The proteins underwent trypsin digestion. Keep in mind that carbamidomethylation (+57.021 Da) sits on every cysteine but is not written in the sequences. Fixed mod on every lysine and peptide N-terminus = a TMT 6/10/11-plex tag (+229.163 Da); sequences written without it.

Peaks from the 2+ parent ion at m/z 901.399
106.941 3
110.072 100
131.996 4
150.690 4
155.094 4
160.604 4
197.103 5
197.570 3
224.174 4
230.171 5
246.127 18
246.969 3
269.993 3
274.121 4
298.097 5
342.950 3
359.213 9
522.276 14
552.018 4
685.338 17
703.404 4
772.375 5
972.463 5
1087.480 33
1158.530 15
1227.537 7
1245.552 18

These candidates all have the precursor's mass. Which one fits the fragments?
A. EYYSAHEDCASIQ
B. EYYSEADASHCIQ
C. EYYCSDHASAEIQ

Option B: EYYSEADASHCIQ.

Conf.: near certain
Ions assigned: 359.213 [b1], 522.276 [b2], 685.338 [b3], 772.375 [b4], 972.463 [b6], 1087.480 [b7], 1158.530 [b8], 1245.552 [b9], 1227.537 [b9-H2O], 246.127 [internal-CI-CO], 274.121 [internal-CI], 298.097 [internal-HC], 110.072 [imm. H], 230.171 [intact tag]